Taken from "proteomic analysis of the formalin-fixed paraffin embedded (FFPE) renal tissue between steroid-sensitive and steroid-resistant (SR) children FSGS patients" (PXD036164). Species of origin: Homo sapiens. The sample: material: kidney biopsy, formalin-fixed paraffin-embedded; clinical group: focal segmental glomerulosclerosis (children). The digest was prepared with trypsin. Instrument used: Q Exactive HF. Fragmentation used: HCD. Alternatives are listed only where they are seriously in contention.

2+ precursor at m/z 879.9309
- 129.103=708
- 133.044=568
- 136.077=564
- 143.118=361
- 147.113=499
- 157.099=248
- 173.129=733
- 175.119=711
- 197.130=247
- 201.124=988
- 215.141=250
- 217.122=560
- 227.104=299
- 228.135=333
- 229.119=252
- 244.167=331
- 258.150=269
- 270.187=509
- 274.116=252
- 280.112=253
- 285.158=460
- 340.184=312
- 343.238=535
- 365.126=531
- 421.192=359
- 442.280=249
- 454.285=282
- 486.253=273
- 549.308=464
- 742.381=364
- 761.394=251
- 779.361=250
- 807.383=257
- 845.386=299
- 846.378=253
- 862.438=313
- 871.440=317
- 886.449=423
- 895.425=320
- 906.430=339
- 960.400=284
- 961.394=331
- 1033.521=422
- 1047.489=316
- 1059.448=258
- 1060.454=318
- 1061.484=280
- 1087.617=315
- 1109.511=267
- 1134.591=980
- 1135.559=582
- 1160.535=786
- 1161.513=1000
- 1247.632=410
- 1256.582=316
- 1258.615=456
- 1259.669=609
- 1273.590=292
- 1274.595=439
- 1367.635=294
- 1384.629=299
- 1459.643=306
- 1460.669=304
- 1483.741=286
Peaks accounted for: 129.103 is y1-H2O, 133.044 is immonium C(cam), 343.238 is y3, 365.126 is b3, 147.113 is y1, 886.449 is y7, 1033.521 is y8, 1247.632 is y10
Candidates, best first:
* GFC[+57.0215]FITFK[+27.9949]EEEPVK: uncertain, 40%
* none of these: uncertain, 60%